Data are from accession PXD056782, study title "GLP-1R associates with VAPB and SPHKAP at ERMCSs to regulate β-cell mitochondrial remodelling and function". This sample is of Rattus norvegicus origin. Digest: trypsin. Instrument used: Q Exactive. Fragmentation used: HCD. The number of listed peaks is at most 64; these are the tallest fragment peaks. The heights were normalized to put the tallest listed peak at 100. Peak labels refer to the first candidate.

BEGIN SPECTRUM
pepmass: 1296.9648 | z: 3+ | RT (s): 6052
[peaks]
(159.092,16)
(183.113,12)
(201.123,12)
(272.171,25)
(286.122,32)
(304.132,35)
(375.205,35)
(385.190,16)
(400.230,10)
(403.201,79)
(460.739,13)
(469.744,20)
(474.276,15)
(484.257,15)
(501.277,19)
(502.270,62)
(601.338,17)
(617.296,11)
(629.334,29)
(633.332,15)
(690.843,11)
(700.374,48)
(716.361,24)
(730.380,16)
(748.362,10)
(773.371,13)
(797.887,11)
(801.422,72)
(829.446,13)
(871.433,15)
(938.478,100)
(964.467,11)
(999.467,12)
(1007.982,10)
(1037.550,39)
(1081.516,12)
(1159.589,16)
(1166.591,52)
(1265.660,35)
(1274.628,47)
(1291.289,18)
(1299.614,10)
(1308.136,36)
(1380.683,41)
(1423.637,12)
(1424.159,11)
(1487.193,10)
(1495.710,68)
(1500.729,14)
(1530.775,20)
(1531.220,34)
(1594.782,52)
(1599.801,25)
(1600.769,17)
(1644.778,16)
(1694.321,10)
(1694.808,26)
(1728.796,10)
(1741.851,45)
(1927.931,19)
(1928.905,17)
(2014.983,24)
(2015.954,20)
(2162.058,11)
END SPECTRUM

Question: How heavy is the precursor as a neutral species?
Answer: Computed: 3887.873 Da. Method: (m/z − 1.00728) × 3.

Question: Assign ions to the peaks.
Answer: 272.171 is y2; 400.230 is y3; 501.277 is y4; 629.334 is y5; 700.374 is y6; 801.422 is y7; 938.478 is y8; 469.744 is y8++; 1037.550 is y9; 1166.591 is y10; 1265.660 is y11; 633.332 is y11++; 1380.683 is y12; 690.843 is y12++; 1495.710 is y13; 748.362 is y13++; 1594.782 is y14; 797.887 is y14++; 1741.851 is y15; 871.433 is y15++; 1927.931 is y16; 964.467 is y16++; 2014.983 is y17; 1007.982 is y17++; 2162.058 is y18; 1081.516 is y18++; 1308.136 is y22++; 1487.193 is y25++; 1644.778 is y28++; 1694.321 is y29++; 201.123 is b2; 304.132 is b3; 403.201 is b4; 502.270 is b5; 601.338 is b6; 716.361 is b7; 829.446 is b8; 1159.589 is b11; 1274.628 is b12; 1500.729 is b14; 1599.801 is b15; 1694.808 is b30++; 460.739 is y8-H2O++; 999.467 is y17-NH3++; 1299.614 is y22-NH3++; 183.113 is b2-H2O; 286.122 is b3-H2O; 385.190 is b4-H2O; 484.257 is b5-H2O; 375.205 is a4; 474.276 is a5; 1291.289 is p-NH3+++; 159.092 is W immonium

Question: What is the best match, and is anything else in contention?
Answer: VTCVVVDISKDDPEVQFSWFVDDVEVHTAQTQPR
Confidence in the match: secure
Not ruled out: none in contention